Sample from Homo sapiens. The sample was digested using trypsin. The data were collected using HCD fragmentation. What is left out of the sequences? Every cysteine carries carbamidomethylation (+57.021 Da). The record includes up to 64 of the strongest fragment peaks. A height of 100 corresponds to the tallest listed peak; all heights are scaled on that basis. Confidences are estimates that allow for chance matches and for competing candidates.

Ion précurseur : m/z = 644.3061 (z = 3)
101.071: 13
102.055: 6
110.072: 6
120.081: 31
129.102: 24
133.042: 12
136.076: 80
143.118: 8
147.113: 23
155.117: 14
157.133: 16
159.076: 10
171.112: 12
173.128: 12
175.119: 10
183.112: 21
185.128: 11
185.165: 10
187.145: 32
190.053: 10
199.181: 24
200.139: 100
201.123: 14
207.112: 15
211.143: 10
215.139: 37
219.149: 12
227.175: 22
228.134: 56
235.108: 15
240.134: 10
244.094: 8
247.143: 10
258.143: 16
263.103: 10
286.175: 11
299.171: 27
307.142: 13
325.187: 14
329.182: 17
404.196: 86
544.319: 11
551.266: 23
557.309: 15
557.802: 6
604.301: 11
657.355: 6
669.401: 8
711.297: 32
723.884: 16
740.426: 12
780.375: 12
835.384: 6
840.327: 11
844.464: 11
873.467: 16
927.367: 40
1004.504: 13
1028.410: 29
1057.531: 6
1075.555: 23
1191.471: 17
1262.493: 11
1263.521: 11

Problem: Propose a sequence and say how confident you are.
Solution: {"NIAITGVAYTSECFPCK": "near certain"}

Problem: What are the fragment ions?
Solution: 147.113 [y1] | 307.142 [y2] | 404.196 [y3] | 551.266 [y4] | 711.297 [y5] | 840.327 [y6] | 927.367 [y7] | 1028.410 [y8] | 1191.471 [y9] | 1262.493 [y10] | 228.134 [b2] | 299.171 [b3] | 669.401 [b7] | 740.426 [b8] | 129.102 [y1-H2O] | 200.139 [a2] | 143.118 [internal VA-CO] | 157.133 [internal IA-CO] | 159.076 [internal TG] | 171.112 [internal VA] | 185.128 [internal IA] | 187.145 [internal IT-CO] | 207.112 [internal AY-CO] | 215.139 [internal IT] | 235.108 [internal AY] | 240.134 [internal TGV-H2O] | 258.143 [internal TGV] | 286.175 [internal AIT] | 329.182 [internal TGVA] | 102.055 [imm. E] | 120.081 [imm. F] | 133.042 [imm. C(cam)] | 136.076 [imm. Y]

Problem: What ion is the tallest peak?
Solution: At m/z 200.139: a2, corresponding to the first 2 residues (NI), charge 1+, minus CO.